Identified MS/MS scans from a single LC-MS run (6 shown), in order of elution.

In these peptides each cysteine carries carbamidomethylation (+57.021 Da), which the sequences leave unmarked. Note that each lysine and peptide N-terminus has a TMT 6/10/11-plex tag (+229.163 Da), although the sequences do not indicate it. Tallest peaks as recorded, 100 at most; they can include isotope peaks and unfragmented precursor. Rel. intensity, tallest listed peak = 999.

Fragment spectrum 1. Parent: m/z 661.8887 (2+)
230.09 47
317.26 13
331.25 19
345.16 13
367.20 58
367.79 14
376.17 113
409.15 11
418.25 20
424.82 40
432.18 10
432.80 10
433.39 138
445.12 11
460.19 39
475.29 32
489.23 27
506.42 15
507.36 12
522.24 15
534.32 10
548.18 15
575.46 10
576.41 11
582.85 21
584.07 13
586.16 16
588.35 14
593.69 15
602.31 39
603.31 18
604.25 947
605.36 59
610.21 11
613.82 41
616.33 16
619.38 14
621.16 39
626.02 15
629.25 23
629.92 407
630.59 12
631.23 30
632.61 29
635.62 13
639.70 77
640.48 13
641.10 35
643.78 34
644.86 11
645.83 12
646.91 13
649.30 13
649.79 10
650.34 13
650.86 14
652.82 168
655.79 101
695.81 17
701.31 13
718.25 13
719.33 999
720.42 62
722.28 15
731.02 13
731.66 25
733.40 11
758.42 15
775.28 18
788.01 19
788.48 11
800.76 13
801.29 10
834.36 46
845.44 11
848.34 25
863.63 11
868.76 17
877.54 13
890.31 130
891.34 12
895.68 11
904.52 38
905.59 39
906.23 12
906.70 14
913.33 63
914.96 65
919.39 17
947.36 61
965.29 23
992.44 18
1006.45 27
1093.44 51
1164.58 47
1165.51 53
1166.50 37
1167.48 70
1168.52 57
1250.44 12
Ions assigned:
376.17 y1
475.29 y2
719.33 y4
834.36 y5
1006.45 y7
489.23 b3
604.25 b4
848.34 b6
947.36 b7
652.82 prec-H2O^2+
720.42 y4 iso1
Possible peptides:
1) STADPFVK, 99%
Modifications: only the fixed ones
Formula: C55[13C]8H101N11[15N]2O17
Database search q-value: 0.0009
Measured neutral mass: 1321.763 Da
Stretches of unproven order: T2-A3, P5-F6

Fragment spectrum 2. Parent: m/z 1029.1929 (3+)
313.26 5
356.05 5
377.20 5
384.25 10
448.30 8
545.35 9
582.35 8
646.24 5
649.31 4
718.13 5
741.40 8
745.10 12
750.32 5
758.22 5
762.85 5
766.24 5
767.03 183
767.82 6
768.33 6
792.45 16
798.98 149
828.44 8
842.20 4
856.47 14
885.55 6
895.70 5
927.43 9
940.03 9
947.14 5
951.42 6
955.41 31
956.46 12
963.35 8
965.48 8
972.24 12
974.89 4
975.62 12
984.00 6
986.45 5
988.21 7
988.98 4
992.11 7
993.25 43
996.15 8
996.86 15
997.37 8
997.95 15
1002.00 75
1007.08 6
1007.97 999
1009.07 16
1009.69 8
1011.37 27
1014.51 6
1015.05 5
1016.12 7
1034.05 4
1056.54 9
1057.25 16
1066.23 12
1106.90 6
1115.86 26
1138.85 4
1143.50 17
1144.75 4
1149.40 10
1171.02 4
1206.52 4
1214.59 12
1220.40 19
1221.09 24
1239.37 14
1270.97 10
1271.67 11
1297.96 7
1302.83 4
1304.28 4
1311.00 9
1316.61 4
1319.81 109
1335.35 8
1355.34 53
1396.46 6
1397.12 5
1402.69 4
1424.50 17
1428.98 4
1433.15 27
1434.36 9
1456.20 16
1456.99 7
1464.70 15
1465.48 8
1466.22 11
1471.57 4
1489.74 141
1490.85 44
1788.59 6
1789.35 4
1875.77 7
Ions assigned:
955.41 y8
1489.74 y14
1115.86 y21^2+
1221.09 y23^2+
1319.81 y25^2+
1355.34 y26^2+
798.98 b13^2+
1007.97 y19-NH3^2+ or y19-H2O^2+
956.46 y8 iso1
1490.85 y14 iso1
Possible peptides:
1) M(ox)APTPIPTRSPSDSSTASTPIAEQIER, 90%
Modifications: oxidation on M1
Formula: C127[13C]4H218N35[15N]O47S
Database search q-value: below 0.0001
Measured neutral mass: 3084.557 Da
Stretches of unproven order: P3-T4, P5-I6, P7-D13, S14-T19, P20-R27

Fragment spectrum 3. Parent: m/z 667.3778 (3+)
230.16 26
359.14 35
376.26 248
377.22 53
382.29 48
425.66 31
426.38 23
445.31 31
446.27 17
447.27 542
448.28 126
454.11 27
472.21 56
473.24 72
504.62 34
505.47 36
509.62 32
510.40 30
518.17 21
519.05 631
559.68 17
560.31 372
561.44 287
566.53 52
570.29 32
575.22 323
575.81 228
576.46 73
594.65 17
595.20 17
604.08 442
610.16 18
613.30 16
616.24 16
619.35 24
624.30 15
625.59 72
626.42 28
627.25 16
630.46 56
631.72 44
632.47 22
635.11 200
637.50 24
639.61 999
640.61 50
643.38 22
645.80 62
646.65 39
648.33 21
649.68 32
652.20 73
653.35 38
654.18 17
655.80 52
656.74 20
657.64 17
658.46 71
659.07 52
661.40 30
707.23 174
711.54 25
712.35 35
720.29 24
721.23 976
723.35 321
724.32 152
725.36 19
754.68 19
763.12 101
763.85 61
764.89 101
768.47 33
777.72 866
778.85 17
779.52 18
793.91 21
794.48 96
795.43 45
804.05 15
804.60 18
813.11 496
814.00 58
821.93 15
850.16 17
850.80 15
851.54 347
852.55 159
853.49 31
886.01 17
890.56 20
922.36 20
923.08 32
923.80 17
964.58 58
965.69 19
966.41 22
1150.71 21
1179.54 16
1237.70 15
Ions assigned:
376.26 y1
447.27 y2
560.31 y3
723.35 y4
794.48 y5
851.54 y6
964.58 y7
1150.71 y9
619.35 y10^2+
764.89 y13^2+
359.14 b1
472.21 b2
763.12 b5
519.05 b8^2+
575.22 b9^2+
604.08 b10^2+
639.61 b11^2+
721.23 b12^2+
777.72 b13^2+
813.11 b14^2+
707.23 y12-H2O^2+
377.22 y1 iso1
448.28 y2 iso1
724.32 y4 iso1
795.43 y5 iso1
852.55 y6 iso1
965.69 y7 iso1
Possible peptides:
1) EIPGHSGEIGAYIAK, 99%
Modifications: only the fixed ones
Formula: C85[13C]8H148N20[15N]2O26
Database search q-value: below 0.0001
Measured neutral mass: 1999.112 Da
Stretches of unproven order: P3-H5, G7-E8

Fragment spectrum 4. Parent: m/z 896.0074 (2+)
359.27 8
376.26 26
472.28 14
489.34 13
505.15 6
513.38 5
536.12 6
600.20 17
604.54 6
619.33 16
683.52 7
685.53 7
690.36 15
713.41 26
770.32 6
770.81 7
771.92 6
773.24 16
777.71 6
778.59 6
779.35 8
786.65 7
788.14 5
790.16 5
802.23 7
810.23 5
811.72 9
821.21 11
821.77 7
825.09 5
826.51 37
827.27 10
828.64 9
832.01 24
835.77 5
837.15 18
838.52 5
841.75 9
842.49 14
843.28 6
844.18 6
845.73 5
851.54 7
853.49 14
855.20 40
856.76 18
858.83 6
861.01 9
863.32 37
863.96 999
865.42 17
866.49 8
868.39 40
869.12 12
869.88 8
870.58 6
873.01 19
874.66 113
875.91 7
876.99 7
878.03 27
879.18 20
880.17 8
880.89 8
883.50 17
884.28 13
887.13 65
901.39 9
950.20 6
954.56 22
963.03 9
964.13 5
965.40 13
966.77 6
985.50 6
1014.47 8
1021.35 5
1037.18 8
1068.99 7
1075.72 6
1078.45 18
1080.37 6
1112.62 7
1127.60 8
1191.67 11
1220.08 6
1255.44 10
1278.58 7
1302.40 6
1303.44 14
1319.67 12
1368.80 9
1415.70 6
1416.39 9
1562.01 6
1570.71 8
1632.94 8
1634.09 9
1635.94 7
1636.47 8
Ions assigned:
376.26 y1
713.41 b4
826.51 b5
954.56 b6
887.13 prec-H2O^2+
Possible peptides:
1) EIQLLQM(ox)ANEK, 90%
Modifications: oxidation on M7
Formula: C72[13C]8H137N17[15N]2O24S
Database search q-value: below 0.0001
Measured neutral mass: 1790.000 Da
Stretches of unproven order: E1-L4, M7-E10

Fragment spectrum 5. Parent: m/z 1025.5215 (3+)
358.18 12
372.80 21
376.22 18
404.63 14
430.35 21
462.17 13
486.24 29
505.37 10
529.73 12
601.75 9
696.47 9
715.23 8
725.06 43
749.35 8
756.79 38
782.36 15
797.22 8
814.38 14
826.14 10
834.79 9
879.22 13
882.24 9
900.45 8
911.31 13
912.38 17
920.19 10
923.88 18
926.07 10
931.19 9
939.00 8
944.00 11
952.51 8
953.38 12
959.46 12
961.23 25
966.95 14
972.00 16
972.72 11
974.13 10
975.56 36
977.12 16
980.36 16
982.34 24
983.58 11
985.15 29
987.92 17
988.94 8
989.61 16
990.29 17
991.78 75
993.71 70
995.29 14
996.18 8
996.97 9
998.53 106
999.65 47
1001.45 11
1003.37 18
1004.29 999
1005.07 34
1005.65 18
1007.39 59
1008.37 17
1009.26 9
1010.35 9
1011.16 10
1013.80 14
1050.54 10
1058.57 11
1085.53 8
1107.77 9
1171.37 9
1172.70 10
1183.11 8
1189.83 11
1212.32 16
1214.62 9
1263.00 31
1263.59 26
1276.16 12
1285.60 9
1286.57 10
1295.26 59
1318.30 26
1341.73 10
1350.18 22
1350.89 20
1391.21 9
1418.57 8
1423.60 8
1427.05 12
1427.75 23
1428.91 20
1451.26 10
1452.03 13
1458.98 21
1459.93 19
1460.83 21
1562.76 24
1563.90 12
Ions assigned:
756.79 y10^2+
1295.26 y19^2+
486.24 b2
1562.76 b11
1563.90 b11 iso1
Possible peptides:
1) QQPITNFLFEDFVEVDDRM(ox)EK, 90%
Modifications: oxidation on M19
Formula: C132[13C]8H214N30[15N]2O43S
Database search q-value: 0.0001
Measured neutral mass: 3073.543 Da
Stretches of unproven order: Q1-Q2, P3-D11, F12-K21

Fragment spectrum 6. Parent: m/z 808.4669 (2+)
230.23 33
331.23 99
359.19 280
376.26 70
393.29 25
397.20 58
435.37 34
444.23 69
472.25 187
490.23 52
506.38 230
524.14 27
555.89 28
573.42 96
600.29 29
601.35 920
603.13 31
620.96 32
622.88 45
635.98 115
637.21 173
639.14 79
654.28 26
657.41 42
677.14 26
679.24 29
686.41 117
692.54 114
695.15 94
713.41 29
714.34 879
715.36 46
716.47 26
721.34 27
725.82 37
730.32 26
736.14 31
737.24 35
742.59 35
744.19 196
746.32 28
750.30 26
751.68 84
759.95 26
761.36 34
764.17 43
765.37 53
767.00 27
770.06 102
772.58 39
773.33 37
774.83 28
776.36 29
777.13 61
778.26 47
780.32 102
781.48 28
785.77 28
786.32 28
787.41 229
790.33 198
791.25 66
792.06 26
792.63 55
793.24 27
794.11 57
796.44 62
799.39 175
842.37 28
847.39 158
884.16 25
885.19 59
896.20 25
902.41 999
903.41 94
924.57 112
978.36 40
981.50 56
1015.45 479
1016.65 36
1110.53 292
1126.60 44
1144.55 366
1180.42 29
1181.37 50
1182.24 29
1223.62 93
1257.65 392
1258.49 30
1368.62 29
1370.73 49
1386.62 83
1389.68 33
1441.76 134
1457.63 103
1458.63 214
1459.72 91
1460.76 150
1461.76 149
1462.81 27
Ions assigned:
393.29 y3
506.38 y4
902.41 y8
1015.45 y9
1144.55 y10
1257.65 y11
359.19 b1
472.25 b2
601.35 b3
714.34 b4
924.57 b6
981.50 b7
1110.53 b8
1223.62 b9
1370.73 b10
1441.76 b11
787.41 y7-H2O
1126.60 y10-H2O
331.23 a1
444.23 a2
686.41 a4
799.39 prec-H2O^2+
715.36 b4 iso1
903.41 y8 iso1
1016.65 y9 iso1
1258.49 y11 iso1
Possible peptides:
1) EIEIPLGELFAR, 99%
Modifications: only the fixed ones
Formula: C72[13C]4H123N16[15N]O21
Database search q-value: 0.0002
Measured neutral mass: 1614.919 Da
Stretches of unproven order: P5-L6

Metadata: The analysed material came from Mus musculus. The protein sample was treated with trypsin for digestion. Spectra were acquired by CID fragmentation; the instrument was Orbitrap Eclipse. The fragment scans are low resolution (about ±0.5 m/z).